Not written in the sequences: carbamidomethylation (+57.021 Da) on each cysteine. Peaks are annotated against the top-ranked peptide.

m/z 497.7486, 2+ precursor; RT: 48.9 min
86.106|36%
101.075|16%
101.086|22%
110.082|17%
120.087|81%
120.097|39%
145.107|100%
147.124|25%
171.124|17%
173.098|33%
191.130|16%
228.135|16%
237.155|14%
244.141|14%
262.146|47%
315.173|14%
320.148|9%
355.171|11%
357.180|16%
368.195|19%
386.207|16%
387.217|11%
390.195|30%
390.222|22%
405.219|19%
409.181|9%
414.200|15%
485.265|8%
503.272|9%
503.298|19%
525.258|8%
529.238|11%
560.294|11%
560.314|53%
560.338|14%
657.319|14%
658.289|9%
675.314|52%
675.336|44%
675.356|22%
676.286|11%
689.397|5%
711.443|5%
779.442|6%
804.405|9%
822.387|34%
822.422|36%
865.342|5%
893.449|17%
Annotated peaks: 262.146 y2, 390.195 y4, 560.314 y6, 675.336 y7, 822.387 y8, 893.449 y9, 315.173 y3-H2O, 485.265 y5-H2O, 657.319 y7-H2O, 804.405 y8-H2O
Candidates, best first:
1. TAFDGLGADK, near certain, 99%
Share of listed intensity explained: 25%; Neutral mass: 993.483 Da; Order taken from the database: G5-L6, G7-A8, D9-K10

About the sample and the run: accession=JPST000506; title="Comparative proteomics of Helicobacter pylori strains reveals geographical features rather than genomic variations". Experimental condition: organism: Helicobacter pylori. Protein digestion was performed with trypsin.